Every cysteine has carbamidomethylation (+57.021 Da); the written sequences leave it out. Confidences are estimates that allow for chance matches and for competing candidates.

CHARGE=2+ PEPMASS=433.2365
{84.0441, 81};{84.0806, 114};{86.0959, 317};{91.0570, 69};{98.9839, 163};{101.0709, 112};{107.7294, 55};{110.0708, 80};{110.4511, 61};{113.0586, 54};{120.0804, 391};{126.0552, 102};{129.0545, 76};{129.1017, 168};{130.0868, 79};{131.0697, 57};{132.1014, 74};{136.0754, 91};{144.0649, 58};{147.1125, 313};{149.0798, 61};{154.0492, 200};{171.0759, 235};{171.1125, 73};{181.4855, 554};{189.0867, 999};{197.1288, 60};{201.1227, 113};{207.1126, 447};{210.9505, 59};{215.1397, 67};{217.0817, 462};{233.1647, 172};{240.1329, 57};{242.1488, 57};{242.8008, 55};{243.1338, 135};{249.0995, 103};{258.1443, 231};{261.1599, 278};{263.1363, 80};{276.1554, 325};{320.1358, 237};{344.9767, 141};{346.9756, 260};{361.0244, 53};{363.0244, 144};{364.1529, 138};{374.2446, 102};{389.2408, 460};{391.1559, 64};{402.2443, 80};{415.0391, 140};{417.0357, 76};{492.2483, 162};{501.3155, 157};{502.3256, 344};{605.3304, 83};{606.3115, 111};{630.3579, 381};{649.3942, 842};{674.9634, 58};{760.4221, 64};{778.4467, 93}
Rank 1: SEFKLEI
Confidence in the match: 50%
Other candidates: SEFKLEL 50%
I/L variants: identical fragment masses.
Neutral mass: 864.458 Da
What each peak is, taking the likeliest candidate:
- 84.04: E-18 immonium
- 84.08: K-17 immonium
- 86.10: L/I immonium
- 120.08: F immonium
- 132.10: y1
- 189.09: a2
- 217.08: b2
- 243.13: y2-18
- 364.15: b3
- 492.25: b4
- 502.33: y4
- 605.33: b5
- 649.39: y5
- 760.42: y6-18
- 778.45: y6

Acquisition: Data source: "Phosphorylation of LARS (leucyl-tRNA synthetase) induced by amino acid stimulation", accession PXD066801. Sample from Homo sapiens. The study asks which post-translational modifications leucyl-tRNA synthetase (LARS) acquires when cells are stimulated with amino acids, linked to its lysosomal, mTORC1-activating role. FLAG-tagged LARS expressed in HEK293T cells was affinity-purified after 24 h amino acid starvation or after 1 h amino acid restimulation, and the LARS gel band was analysed for phosphorylation. Conditions of this sample: strain: HEK293T; material: cells; genotype: overexpression of FLAG-tagged LARS; extract: anti-FLAG affinity purification, in-gel digest of LARS band. Cleaved with trypsin. The experiment used Orbitrap Eclipse as its mass spectrometer.